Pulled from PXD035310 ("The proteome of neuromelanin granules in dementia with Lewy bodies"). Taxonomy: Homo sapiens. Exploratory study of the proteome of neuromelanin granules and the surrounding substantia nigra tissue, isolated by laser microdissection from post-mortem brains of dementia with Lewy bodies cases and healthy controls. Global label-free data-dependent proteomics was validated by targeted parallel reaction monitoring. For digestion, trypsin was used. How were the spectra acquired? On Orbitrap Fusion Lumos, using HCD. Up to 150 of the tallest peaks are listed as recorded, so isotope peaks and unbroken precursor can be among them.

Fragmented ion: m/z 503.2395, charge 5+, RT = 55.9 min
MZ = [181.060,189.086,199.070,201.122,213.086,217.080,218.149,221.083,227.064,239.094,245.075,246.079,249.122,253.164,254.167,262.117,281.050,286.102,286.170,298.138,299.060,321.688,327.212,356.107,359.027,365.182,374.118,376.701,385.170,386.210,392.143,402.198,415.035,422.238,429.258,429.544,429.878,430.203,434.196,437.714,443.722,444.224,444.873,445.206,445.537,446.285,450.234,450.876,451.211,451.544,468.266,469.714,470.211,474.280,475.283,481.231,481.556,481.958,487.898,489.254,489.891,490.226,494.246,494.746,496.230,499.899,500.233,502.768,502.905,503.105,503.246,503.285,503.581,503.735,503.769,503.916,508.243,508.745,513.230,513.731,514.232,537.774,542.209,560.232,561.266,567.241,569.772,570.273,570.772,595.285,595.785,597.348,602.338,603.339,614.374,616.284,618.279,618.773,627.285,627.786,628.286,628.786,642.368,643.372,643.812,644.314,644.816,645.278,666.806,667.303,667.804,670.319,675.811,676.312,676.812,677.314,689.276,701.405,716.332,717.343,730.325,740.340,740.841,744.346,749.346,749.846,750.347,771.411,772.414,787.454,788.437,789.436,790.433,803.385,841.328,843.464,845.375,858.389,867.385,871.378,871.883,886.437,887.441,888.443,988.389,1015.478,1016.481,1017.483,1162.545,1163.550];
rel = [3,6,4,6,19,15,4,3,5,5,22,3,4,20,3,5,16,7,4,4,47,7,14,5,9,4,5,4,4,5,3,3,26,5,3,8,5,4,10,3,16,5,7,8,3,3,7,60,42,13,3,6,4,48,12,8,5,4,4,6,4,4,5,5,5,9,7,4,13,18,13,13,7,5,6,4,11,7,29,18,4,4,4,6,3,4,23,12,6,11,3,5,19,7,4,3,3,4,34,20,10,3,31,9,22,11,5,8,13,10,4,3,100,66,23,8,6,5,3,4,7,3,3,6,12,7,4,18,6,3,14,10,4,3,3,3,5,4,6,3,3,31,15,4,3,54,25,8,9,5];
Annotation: 218.149 [y2]; 365.182 [y3]; 616.284 [y5]; 730.325 [y6]; 867.385 [y7]; 434.196 [y7++]; 469.714 [y8++]; 513.230 [y9++]; 569.772 [y10++]; 627.285 [y11++]; 675.811 [y12++]; 450.876 [y12+++]; 749.346 [y13++]; 499.899 [y13+++]; 871.378 [y15++]; 327.212 [b2]; 474.280 [b3]; 286.170 [b4++]; 642.368 [b5]; 321.688 [b5++]; 771.411 [b6]; 386.210 [b6++]; 886.437 [b7]; 443.722 [b7++]; 1015.478 [b8]; 508.243 [b8++]; 1162.545 [b9]; 201.122 [y2-NH3]; 803.385 [y7-CH4SO]; 402.198 [y7-CH4SO++]; 437.714 [y8-CH4SO++]; 481.231 [y9-CH4SO++]; 537.774 [y10-CH4SO++]; 595.285 [y11-CH4SO++]; 618.279 [y11-H2O++]; 618.773 [y11-NH3++]; 643.812 [y12-CH4SO++]; 666.806 [y12-H2O++]; 717.343 [y13-CH4SO++]; 740.340 [y13-H2O++]; 446.285 [a3]; 614.374 [a5]; 213.086 [internal-PD]; 217.080 [internal-ED-CO]; 227.064 [internal-ED-H2O]; 245.075 [internal-ED]; 298.138 [internal-PAE]; 356.107 [internal-EDE-H2O]; 374.118 [internal-EDE]; 392.143 [internal-DEF]; 445.206 [internal-FPAE]; 542.209 [internal-PAEDE]; 689.276 [internal-PAEDEF]; 246.079 [internal-ED 13C]; 444.224 [b7++ 13C]; 451.211 [y12+++ 13C]; 451.544 [y12+++ 13C2]; 475.283 [b3 13C]; 500.233 [y13+++ 13C]; 508.745 [b8++ 13C]; 513.731 [y9++ 13C]; 514.232 [y9++ 13C2]; 570.273 [y10++ 13C]; 570.772 [y10++ 13C2]; 595.785 [y11-CH4SO++ 13C]; 627.786 [y11++ 13C]; 628.286 [y11++ 13C2]; 628.786 [y11++ 13C3]; 643.372 [b5 13C]; 644.314 [y12-CH4SO++ 13C]; 644.816 [y12-CH4SO++ 13C2]; 667.303 [y12-H2O++ 13C]; 667.804 [y12-H2O++ 13C2]; 676.312 [y12++ 13C]; 676.812 [y12++ 13C2]; 677.314 [y12++ 13C3]; 740.841 [y13-H2O++ 13C]; 749.846 [y13++ 13C]; 750.347 [y13++ 13C2]; 772.414 [b6 13C]; 871.883 [y15++ 13C]; 887.441 [b7 13C]; 888.443 [b7 13C2]; 1016.481 [b8 13C]; 1017.483 [b8 13C2]; 1163.550 [b9 13C]
Peptide: (cam)-LRFPAEDEFPDLSAHNNHM(ox)AK [70%]